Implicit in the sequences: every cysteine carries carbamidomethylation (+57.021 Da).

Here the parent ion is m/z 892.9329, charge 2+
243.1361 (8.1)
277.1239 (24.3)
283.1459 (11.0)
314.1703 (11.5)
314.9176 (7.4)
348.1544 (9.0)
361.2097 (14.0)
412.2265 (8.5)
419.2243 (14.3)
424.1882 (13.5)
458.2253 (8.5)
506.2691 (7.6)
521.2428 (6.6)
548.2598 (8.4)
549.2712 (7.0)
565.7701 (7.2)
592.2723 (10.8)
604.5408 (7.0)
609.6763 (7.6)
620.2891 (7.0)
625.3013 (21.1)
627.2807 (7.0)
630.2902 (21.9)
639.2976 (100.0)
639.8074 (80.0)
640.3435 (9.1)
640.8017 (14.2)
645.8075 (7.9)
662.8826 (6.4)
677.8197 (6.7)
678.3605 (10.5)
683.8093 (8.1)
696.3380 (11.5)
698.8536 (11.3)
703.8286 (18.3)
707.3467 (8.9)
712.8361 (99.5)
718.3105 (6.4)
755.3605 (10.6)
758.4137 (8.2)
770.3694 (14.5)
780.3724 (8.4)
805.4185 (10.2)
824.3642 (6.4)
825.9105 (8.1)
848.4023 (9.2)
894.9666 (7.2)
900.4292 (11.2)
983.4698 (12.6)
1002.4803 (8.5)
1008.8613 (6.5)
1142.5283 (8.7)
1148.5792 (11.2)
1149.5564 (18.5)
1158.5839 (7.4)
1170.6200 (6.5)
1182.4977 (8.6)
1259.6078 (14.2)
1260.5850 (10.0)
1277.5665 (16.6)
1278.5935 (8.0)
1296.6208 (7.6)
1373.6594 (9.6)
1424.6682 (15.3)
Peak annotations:
243.1361: b2
314.1703: b3
348.1544: internal AFE
361.2097: y4
424.1882: internal FEF
458.2253: internal AEEK
565.7701: b10-H2O^2
630.2902: b11-H2O^2
639.2976: b11^2
703.8286: b12-H2O^2
712.8361: b12^2
848.4023: b15^2
983.4698: b9-H2O
1260.5850: b11-NH3
1277.5665: b11
1424.6682: b12
Possible sequences:
1) ELAEEKETAFEFLASA (0.90)
Bonds covered: 5 of 15 | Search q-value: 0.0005 | Order not fixed by the main ion series: E1-L2, E4-E11, L13-S15

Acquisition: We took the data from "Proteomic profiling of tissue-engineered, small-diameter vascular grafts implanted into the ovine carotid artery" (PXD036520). This one is from Ovis aries. Proteolysis: trypsin. Spectrometer: timsTOF Pro.